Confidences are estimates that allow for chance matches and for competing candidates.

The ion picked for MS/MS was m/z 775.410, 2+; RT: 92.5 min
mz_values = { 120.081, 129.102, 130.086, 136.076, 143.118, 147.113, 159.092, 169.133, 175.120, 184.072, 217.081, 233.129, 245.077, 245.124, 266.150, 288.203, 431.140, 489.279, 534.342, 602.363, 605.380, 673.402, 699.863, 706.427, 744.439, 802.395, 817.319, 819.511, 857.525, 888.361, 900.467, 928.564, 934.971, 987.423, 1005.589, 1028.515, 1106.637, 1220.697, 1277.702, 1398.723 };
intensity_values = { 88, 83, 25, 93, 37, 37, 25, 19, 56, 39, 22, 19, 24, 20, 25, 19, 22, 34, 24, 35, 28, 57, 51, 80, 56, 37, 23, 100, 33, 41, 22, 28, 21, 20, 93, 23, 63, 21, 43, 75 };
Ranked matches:
* GSGAGNTWLTAFVLR (0.99)
Modifications: none
Chemical formula: C70H108N20O20
Bonds covered: 9 of 14
Neutral mass: 1548.805 Da
Order not fixed by the main ion series: G1-A4, G5-N6, F12-V13
Peak labels:
* 120.081 = imm(F)
* 159.092 = imm(W)
* 175.120 = y1
* 184.072 = b3-18
* 288.203 = y2
* 534.342 = y4
* 605.380 = y5
* 706.427 = y6
* 819.511 = y7
* 1005.589 = y8
* 1106.637 = y9
* 1277.702 = y11

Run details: The sample material stems from Dicentrarchus labrax. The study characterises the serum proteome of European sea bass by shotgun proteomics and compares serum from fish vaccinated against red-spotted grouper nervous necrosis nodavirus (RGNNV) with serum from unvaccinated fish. Recorded for this sample: material: blood serum. Digestion enzyme: trypsin. The mass spectrometer used for acquisition was Orbitrap Exploris 480.